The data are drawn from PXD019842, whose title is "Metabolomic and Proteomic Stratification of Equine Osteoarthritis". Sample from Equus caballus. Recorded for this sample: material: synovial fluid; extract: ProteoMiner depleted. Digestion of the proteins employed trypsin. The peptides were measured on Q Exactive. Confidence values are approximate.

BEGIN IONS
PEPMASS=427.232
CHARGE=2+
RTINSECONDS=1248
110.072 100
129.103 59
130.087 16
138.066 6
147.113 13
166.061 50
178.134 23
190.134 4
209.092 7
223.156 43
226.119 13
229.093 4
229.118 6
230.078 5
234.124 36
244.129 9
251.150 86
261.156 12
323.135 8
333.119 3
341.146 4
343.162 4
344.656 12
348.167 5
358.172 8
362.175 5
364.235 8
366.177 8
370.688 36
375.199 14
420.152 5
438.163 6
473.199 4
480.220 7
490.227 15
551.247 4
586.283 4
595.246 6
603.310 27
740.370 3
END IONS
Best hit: LHLN(+0.98)NNK [0.50] / LHIN(+0.98)NNK [0.50]
Labelled peaks for the leading candidate: 147.113 is y1 | 261.156 is y2 | 375.199 is y3 | 490.227 is y4 | 603.310 is y5 | 740.370 is y6 | 370.688 is y6²⁺ | 251.150 is b2 | 364.235 is b3 | 129.103 is y1-H2O | 130.087 is y1-NH3 | 244.129 is y2-NH3 | 358.172 is y3-NH3 | 473.199 is y4-NH3 | 586.283 is y5-NH3 | 362.175 is y6-NH3²⁺ | 223.156 is a2 | 229.093 is int NN | 229.118 is int LN(+0.98) | 230.078 is int N(+0.98)N | 343.162 is int LN(+0.98)N | 366.177 is int HLN(+0.98) | 480.220 is int HLN(+0.98)N | 110.072 is H immonium